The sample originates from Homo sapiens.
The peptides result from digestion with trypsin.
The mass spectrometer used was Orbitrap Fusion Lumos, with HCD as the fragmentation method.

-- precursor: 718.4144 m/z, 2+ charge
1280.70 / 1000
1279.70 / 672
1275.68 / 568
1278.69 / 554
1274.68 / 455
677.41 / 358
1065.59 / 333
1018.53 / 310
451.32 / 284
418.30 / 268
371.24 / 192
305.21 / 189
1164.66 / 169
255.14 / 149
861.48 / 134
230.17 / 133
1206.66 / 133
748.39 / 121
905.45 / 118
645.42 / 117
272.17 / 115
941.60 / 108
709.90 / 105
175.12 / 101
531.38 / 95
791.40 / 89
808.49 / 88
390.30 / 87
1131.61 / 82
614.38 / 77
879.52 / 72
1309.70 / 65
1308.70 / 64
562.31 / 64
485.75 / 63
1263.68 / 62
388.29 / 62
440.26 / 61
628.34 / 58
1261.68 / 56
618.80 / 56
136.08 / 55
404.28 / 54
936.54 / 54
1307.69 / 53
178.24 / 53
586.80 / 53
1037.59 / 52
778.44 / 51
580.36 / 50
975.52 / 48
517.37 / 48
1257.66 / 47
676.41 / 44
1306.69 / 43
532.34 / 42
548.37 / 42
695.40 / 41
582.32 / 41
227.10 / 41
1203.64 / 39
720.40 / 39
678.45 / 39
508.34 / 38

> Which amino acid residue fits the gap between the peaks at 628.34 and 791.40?
The gap amounts to 163.06; the matching residue is tyrosine (Y) at residue mass 163.06.

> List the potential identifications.
[TMTpro]-LLNYAGEVPR [0.99]

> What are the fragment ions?
136.08 = imm Y, 175.12 = y1, 255.14 = y2-NH3, 272.17 = y2, 305.21 = whole tag, 371.24 = y3, 390.30 = a1, 418.30 = b1, 531.38 = b2, 628.34 = y6, 645.42 = b3, 709.90 = prec-NH3²⁺, 791.40 = y7, 808.49 = b4, 879.52 = b5, 905.45 = y8, 936.54 = b6, 1018.53 = y9, 1037.59 = a7, 1065.59 = b7, 1164.66 = b8

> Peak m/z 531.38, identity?
It is b2 at m/z 531.38: the first 2 residues (LL), charge 1+.

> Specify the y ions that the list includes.
y1, y2, y3, y6, y7, y8 and y9.